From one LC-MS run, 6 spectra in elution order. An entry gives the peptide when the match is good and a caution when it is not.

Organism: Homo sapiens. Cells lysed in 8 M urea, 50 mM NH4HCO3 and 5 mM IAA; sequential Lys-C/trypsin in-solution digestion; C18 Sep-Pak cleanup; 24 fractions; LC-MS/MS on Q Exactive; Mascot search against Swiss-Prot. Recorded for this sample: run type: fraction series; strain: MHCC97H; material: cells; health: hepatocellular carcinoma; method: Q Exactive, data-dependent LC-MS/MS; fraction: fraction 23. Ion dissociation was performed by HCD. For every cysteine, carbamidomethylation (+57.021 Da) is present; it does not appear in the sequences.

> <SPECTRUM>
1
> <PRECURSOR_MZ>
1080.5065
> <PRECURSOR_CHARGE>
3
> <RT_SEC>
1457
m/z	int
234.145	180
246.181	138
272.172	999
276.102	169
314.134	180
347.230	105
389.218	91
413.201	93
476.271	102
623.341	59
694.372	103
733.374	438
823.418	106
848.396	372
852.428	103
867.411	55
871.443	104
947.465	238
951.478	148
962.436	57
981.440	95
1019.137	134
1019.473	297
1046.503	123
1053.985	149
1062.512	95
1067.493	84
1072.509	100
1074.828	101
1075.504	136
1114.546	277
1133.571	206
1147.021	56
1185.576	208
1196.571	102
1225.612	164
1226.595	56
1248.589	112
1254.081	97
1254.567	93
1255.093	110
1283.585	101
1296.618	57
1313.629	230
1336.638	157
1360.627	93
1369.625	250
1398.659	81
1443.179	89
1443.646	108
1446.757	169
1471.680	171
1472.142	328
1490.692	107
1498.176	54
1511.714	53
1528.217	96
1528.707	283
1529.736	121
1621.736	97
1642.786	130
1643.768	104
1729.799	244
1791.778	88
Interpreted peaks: 246.181: y2 +VK, 733.374: y7, 848.396: y8 +N[Deamidated], 947.465: y9 +V, 1133.571: y11 +SV, 1248.589: y12 +D, 1490.692: y14 +NQ, 867.411: y16 2+ +DK, 1067.493: y19 2+ +RED, 1369.625: y25 2+, 1471.680: y27 2+ +GF, 981.440: y27 3+, 1528.217: y28 2+ +L, 1019.137: y28 3+, 1621.736: b15, 1053.985: b19 2+, 1147.021: b21 2+ +SV, 1196.571: b22 2+ +V, 1254.081: b23 2+ +N[Deamidated], 1360.627: y25-H2O 2+, 1074.828: precursor-NH3 3+, 1019.473: y28 3+ 13C, 1528.707: y28 2+ 13C
Match: ALLGFSSDVTDREDDKNQDSVVN[Deamidated]GTEAEVK
Estimated probability: 90%
Mods: deamidation on N23 | Formula: C134H215N37O56

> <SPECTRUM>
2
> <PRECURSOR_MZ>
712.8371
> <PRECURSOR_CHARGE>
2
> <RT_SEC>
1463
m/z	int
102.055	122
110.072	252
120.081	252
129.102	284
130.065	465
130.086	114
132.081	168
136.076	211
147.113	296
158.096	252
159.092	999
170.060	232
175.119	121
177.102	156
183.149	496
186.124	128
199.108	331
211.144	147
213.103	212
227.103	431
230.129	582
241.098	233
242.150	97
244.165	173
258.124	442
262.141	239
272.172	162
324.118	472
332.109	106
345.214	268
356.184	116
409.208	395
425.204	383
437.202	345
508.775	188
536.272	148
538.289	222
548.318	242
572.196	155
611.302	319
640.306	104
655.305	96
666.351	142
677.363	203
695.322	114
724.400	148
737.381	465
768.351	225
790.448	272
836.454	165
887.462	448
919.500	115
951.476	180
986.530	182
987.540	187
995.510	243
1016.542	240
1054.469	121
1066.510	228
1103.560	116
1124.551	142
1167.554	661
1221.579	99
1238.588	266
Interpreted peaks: 147.113: y1 +K, 262.141: y2 +D, 425.204: y3 +Y, 538.289: y4 +I, 666.351: y5 +Q, 737.381: y6 +A, 836.454: y7 +V, 951.476: y8 +D, 1066.510: y9 +D, 1167.554: y10 +T, 1238.588: y11 +A, 258.124: b2 +WA, 129.102: y1-H2O, 130.086: y1-NH3, 1221.579: y11-NH3, 230.129: a2, 332.109: int. TDD, 136.076: immonium Y, 159.092: immonium W
Match: WATDDVAQIYDK
Estimated probability: 99%
Mods: none | Formula: C64H93N15O22

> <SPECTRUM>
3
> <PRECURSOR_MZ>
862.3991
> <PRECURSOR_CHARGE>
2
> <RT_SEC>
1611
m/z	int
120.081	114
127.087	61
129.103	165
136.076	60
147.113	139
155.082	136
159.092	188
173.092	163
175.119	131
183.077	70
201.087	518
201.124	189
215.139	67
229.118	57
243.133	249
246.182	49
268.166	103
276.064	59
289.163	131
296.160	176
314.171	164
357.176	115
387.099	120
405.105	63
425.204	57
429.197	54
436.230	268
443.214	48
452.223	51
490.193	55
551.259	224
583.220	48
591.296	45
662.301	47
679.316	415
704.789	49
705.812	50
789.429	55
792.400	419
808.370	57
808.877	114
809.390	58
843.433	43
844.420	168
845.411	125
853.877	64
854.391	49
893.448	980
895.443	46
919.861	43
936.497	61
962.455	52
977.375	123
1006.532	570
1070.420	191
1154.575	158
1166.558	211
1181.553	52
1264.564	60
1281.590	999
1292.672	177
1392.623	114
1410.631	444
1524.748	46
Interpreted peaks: 175.119: y1 +R, 289.163: y2 +N, 436.230: y3 +F, 551.259: y4 +D, 679.316: y5 +Q, 792.400: y6 +L, 893.448: y7 +T, 1006.532: y8 +I, 1166.558: y9 +C, 1281.590: y10 +N[Deamidated], 1410.631: y11 +E, 201.087: b2 +EA, 314.171: b3 +L, 443.214: b4 +E, 1264.564: y10-NH3, 1392.623: y11-H2O, 183.077: b2-H2O, 296.160: b3-H2O, 425.204: b4-H2O, 173.092: a2, 215.139: int. IT, 243.133: int. LE, 276.064: int. N[Deamidated]C, 357.176: int. LQD, 387.099: int. EN[Deamidated]C-H2O, 405.105: int. EN[Deamidated]C, 429.197: int. ALEN[Deamidated], 490.193: int. N[Deamidated]CIT, 120.081: immonium F
Match: EALEN[Deamidated]CITLQDFNR
Estimated probability: 99%
Mods: deamidation on N5 | Formula: C72H114N20O27S

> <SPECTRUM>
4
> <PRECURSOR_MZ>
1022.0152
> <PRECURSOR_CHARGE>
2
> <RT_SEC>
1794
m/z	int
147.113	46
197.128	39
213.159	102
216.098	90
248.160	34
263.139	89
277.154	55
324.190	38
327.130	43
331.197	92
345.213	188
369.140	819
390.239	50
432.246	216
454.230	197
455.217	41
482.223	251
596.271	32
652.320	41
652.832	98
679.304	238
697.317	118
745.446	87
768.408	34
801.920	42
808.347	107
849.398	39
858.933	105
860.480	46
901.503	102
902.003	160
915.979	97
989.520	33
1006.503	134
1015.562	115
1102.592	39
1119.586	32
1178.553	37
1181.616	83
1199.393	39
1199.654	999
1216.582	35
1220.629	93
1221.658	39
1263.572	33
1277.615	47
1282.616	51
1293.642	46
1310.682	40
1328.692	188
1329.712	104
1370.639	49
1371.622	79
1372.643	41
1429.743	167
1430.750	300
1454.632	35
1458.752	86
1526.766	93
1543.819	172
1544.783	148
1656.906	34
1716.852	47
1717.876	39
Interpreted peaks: 147.113: y1 +K, 248.160: y2 +T, 345.213: y3 +P, 432.246: y4 +S, 745.446: y7 +TVL, 860.480: y8 +D, 989.520: y9 +E, 1102.592: y10 +L, 1199.654: y11 +P, 1328.692: y12 +E, 1429.743: y13 +T, 1310.682: y12-H2O, 1526.766: y14-NH3, 369.140: b3-H2O, 482.223: b4-H2O, 596.271: b5-H2O, 697.317: b6-H2O, 213.159: int. VL, 216.098: int. NT, 455.217: int. PLED
Match: Q[Deamidated]EQINTEPLEDTVLSPTK
Estimated probability: 35%
Other candidates: QEQINTEPLEDTVLSPTK as its M+1 isotope (30%); QEQIN[Deamidated]TEPLEDTVLSPTK (20%)

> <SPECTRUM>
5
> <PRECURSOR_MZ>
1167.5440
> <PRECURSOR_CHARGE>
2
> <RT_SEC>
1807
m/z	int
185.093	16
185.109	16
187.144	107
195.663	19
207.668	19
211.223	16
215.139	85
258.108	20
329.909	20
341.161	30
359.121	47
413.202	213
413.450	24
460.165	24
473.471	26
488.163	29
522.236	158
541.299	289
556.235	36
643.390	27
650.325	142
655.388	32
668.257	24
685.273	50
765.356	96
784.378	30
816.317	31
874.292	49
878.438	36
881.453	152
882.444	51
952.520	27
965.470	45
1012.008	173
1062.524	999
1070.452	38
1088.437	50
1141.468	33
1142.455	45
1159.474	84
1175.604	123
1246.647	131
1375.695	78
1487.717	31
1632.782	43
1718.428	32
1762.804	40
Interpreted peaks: 522.236: y4, 650.325: y5 +K, 765.356: y6 +D, 878.438: y7 +L, 965.470: y8 +S, 1062.524: y9 +P, 1175.604: y10 +L, 1246.647: y11 +A, 1375.695: y12 +E, 1632.782: y14 +EQ, 215.139: b2 +TL, 1088.437: b9, 1159.474: b10 +A, 685.273: b6-NH3, 1141.468: b10-H2O, 1142.455: b10-NH3, 187.144: a2, 185.093: int. PS, 258.108: int. EQ, 341.161: int. PGW, 359.121: int. END, 413.202: int. PSLD, 488.163: int. ENDE, 541.299: int. PSLDK
Match: TLENDEEQEALPSLDKPGWY
Estimated probability: 99%
Mods: none | Formula: C103H152N24O38

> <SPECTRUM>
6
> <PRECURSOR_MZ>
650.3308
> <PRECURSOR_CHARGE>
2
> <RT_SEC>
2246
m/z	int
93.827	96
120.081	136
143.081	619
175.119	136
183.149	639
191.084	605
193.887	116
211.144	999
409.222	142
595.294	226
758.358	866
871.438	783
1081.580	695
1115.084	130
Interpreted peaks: 175.119: y1 +R, 409.222: y3 +FS, 595.294: y4 +W, 758.358: y5 +Y, 871.438: y6 +I, 1081.580: y8 +PL, 191.084: a2, 183.149: int. PL-CO, 211.144: int. PL, 120.081: immonium F
Match: SMPLIYWFSR
Estimated probability: 99%
Mods: none | Formula: C63H90N14O14S